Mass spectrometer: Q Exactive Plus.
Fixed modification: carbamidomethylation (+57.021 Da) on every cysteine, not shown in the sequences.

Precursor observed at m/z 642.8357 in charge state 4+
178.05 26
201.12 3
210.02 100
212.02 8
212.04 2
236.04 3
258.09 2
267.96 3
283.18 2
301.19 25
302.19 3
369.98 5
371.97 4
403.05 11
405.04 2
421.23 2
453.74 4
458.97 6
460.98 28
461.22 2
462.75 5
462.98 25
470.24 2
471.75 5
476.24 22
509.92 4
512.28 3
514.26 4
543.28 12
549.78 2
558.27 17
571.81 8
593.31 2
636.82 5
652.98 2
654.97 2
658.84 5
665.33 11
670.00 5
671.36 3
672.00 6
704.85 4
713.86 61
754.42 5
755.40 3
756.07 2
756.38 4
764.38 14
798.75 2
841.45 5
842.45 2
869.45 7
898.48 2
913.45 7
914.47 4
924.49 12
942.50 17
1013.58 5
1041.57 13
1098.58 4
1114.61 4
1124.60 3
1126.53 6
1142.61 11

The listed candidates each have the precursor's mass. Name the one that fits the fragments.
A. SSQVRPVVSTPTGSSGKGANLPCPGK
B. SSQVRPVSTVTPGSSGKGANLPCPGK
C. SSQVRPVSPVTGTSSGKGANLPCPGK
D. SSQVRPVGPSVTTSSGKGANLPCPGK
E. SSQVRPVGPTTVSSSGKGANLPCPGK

It is B, SSQVRPVSTVTPGSSGKGANLPCPGK. For the b and y ions, the match counts are 16 for A, 22 for B, 16 for C, 14 for D and 14 for E.

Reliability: 99%
What each peak is: 713.86 (y15²⁺); 301.19 (y3); 476.24 (y15³⁺); 942.50 (b9); 558.27 (y5); 1041.57 (b10); 924.49 (b9-H2O); 665.33 (y14²⁺); 1142.61 (b11); 571.81 (b11²⁺); 913.45 (y9); 471.75 (b9²⁺); 462.75 (b9-H2O²⁺); 1013.58 (a10); 754.42 (b7); 841.45 (b8); 636.82 (y13²⁺); 914.47 (y9 13C); 514.26 (int PGSSGK); 509.92 (y16³⁺); 704.85 (y15-H2O²⁺); 1114.61 (a11); 201.12 (int TV); 512.28 (b10-H2O²⁺); 671.36 (y6); 302.19 (y3 13C); 1124.60 (b11-H2O); 756.07 (y23³⁺); 461.22 (y4); 798.75 (y24³⁺); 258.09 (int PC); 593.31 (y12²⁺); 421.23 (b8²⁺); 549.78 (y11²⁺); 842.45 (b8 13C); 283.18 (y3-H2O)